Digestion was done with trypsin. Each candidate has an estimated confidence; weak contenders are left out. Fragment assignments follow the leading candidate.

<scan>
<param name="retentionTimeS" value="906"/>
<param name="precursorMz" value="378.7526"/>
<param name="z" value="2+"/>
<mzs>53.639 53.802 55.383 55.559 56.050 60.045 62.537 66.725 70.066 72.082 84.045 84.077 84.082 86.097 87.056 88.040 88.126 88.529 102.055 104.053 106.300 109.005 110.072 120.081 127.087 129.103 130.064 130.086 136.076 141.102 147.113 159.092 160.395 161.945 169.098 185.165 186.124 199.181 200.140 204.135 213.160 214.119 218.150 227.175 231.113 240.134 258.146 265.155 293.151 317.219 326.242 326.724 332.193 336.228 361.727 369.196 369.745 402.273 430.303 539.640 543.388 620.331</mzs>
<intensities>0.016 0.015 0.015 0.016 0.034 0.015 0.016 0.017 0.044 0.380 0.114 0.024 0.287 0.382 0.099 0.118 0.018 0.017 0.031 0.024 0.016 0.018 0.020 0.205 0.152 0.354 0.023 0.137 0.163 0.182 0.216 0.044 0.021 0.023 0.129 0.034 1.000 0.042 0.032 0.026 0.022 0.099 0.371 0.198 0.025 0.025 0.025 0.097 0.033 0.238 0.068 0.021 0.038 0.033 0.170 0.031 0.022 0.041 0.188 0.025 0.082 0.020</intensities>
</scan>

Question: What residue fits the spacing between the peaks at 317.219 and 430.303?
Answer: Spacing 113.084 -> leucine or isoleucine (L/I), residue mass 113.084.

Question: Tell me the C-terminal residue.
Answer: Lysine (K).

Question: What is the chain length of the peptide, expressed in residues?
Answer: 7 residues in total.

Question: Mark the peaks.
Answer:
imm V	72.082
imm K-NH3	84.082
imm L/I	86.097
a1+	87.056
y1-H2O+	129.103
y1-NH3+	130.086
y1+	147.113
internal VI-CO	185.165
a2+	186.124
internal IL-CO	199.181
y2-H2O+	200.140
internal VI	213.160
b2+	214.119
y2+	218.150
internal IL	227.175
y3+	317.219
internal VIL	326.242
precursor-H2O++	369.745
y4+	430.303
y5+	543.388

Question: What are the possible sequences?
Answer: NVILVAK (0.98)